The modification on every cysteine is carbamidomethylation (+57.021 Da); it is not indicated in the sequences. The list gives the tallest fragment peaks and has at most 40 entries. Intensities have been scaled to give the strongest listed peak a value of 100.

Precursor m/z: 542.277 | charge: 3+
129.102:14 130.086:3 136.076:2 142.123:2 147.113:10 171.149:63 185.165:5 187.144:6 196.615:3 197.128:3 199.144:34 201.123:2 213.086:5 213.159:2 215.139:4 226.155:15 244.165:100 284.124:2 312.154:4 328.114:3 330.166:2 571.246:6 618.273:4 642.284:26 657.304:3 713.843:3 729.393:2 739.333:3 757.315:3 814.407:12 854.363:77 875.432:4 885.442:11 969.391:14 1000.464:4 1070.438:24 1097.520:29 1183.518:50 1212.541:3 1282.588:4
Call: VVITDPDAPSRDDPK [99%]
Formula: C69H113N19O26
Calculated monoisotopic mass: 1623.8104 Da
Source protein: Uncharacterized protein (SMACR_03187, A0A8S9A2G1)
Location: 121-135
Taxon: Sordaria macrospora
Neutral mass: 1623.809 Da
Specificity: one end was not made by the enzyme
Residues whose order the peaks leave open: P9-D13
Fragment matches: y1 at 147.113, y2 at 244.165, y7 at 814.407, y8 at 885.442, y9 at 1000.464, y10 at 1097.520, y11 at 1212.541, y12 2+ at 657.304, y13 2+ at 713.843, b2 at 199.144, y1-H2O at 129.102, y1-NH3 at 130.086, y2-H2O at 226.155, a2 at 171.149, int. VI-CO at 185.165, int. IT-CO at 187.144, int. IT-H2O at 197.128, int. DP at 213.086, int. VI at 213.159, int. IT at 215.139, int. PDA at 284.124, int. ITD-H2O at 312.154, int. DPD at 328.114, int. ITD at 330.166, int. PSRDD at 571.246

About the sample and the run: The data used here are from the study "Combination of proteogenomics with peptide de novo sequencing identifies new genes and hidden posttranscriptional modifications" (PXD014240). The sample was prepared from Sordaria macrospora. Conditions of this sample: strain: R19027 (wild type); genotype: wild type; genome: PRJNA391581; material: mycelium; time: 7 days; medium: BMM liquid medium; method: trypsin digestion, pH 8. Peptides were produced with trypsin as the protease.